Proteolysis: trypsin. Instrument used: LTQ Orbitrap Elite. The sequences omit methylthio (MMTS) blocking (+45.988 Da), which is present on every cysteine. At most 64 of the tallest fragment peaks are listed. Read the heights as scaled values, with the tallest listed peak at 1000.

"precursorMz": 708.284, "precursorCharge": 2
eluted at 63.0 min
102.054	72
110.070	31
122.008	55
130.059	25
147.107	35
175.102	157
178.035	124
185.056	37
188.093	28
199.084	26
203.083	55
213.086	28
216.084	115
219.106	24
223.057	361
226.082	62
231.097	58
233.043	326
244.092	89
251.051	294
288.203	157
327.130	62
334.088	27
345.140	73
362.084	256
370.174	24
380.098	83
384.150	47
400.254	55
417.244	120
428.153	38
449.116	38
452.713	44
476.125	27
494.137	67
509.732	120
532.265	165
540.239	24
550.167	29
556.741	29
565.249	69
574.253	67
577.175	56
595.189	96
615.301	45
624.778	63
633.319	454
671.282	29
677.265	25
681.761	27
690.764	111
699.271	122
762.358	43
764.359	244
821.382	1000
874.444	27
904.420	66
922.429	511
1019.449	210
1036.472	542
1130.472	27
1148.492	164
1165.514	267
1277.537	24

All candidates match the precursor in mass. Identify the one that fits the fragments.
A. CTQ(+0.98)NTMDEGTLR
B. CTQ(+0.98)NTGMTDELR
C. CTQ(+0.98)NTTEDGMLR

The peptide is CTQ(+0.98)NTGMTDELR (B). b and y ions that find a matching peak: 9 for A, 12 for B and 9 for C.

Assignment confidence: 0.99
Matched peaks: {"102.05": "immonium E", "122.01": "a1", "213.09": "TQ(+0.98)-H2O internal", "223.06": "a2", "231.10": "TQ(+0.98) internal", "233.04": "b2-H2O", "244.09": "Q(+0.98)N internal", "251.05": "b2", "288.20": "y2", "327.13": "TQ(+0.98)N-H2O internal", "345.14": "TQ(+0.98)N internal", "362.08": "b3-H2O", "380.10": "b3", "417.24": "y3", "452.71": "y8-H2O^2", "476.13": "b4-H2O", "494.14": "b4", "509.73": "y9-H2O^2", "574.25": "y10-H2O^2", "577.18": "b5-H2O", "595.19": "b5", "624.78": "y11-H2O^2", "633.32": "y5", "699.27": "precursor-H2O^2", "764.36": "y6", "821.38": "y7", "904.42": "y8-H2O", "922.43": "y8", "1019.45": "y9-NH3", "1036.47": "y9", "1148.49": "y10-NH3", "1165.51": "y10"}